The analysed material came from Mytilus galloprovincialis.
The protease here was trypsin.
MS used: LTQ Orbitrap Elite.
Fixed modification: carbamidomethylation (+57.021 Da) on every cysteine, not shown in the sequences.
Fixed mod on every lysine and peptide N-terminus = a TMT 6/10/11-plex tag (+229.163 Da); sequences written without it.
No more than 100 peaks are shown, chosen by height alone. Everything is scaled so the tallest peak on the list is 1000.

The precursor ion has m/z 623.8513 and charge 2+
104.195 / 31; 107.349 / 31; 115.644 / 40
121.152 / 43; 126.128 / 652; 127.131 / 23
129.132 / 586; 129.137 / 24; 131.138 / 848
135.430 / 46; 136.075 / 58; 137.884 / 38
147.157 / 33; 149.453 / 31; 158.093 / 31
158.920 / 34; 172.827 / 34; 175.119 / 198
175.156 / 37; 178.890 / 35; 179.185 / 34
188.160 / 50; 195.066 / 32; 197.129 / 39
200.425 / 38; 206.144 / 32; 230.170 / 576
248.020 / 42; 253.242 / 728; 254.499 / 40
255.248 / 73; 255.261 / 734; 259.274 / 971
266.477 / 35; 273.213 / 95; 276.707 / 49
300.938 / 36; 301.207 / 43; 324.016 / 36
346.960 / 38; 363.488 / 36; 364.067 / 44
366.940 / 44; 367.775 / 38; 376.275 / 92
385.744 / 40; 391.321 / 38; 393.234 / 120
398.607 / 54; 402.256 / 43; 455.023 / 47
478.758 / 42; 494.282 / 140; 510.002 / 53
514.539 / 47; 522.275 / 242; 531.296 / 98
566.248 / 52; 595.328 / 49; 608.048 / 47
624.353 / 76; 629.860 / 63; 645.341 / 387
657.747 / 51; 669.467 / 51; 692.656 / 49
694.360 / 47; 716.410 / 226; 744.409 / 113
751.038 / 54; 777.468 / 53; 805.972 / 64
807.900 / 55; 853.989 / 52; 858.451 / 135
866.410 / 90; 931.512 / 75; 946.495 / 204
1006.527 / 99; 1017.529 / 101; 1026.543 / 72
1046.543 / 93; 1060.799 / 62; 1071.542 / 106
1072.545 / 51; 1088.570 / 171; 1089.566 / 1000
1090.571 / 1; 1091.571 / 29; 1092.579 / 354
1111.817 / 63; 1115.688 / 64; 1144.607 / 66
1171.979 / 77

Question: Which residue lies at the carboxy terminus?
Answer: Arginine, R.

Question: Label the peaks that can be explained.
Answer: 175.119 y1 +R, 716.410 y6, 946.495 y8 +TE, 301.207 b1 +A, 402.256 b2 +T, 531.296 b3 +E, 645.341 b4 +N, 744.409 b5 +V, 858.451 b6 +N, 158.093 y1-NH3, 273.213 a1, 230.170 cleaved tag, 126.128 reporter ion, 127.131 reporter ion, 129.132 reporter ion, 129.137 reporter ion, 131.138 reporter ion

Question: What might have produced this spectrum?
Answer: ATENVNTLR
Probability: 98%

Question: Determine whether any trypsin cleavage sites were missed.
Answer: Zero.

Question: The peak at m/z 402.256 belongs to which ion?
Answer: You are looking at b2 at m/z 402.256, which corresponds to the first 2 residues (AT), charge 1+.

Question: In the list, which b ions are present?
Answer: b1, b2, b3, b4, b5 and b6.

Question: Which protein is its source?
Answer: Cilia- and flagella-associated protein 157 (MGAL_10B019205, A0A8B6DUC5), residues 121 to 129.